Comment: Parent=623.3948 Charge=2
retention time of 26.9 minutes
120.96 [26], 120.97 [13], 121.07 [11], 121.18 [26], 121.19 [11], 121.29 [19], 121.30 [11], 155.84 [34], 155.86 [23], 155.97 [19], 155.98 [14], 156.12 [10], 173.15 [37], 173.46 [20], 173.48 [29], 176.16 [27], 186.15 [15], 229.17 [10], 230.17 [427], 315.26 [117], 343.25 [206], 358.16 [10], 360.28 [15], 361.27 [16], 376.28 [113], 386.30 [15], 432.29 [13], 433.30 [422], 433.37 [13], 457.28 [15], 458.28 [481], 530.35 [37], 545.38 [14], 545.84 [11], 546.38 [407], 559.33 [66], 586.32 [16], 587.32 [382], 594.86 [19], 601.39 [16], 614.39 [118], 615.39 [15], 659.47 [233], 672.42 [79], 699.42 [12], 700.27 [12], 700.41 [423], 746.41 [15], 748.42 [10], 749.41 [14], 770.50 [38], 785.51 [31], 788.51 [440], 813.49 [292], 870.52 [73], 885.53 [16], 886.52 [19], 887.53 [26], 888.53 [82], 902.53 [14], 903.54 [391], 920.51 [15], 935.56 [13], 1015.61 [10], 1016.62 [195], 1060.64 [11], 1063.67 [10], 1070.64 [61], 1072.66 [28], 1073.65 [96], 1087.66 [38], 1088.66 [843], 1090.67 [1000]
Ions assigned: y1 +K[TMT6plex] = 376.28, y2 +G = 433.30, y3 +I = 546.38, y4 +I = 659.47, y5 +E = 788.51, y6 +D = 903.54, b1 +[TMT6plex]-L = 343.25, b2 +D = 458.28, b3 +E = 587.32, b4 +I = 700.41, b5 +I = 813.49, b6 +G = 870.52, y5-H2O = 770.50, y6-H2O = 885.53, a1 = 315.26, a3 = 559.33, a4 = 672.42, precursor-H2O²⁺ = 614.39, int DEI = 358.16, tag ion = 230.17
Proposed sequence: [TMT6plex]-LDEIIGK[TMT6plex]
ID confidence: confident, 99%
Alternative assignments: none found
Modifications: a TMT 6/10/11-plex tag on the N-terminus and a TMT 6/10/11-plex tag on K7 | Monoisotopic mass: 1244.7746 Da | Mass error: +0.4 ppm | Explained intensity: 60% | Cleavages seen: 6 of 6 | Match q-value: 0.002

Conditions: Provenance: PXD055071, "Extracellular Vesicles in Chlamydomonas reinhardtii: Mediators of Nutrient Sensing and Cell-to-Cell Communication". The sample was obtained from Chlamydomonas reinhardtii. The sample: material: extracellular vesicles from culture medium. enzyme=trypsin. Fragmentation was carried out by HCD, with Orbitrap Fusion as the instrument.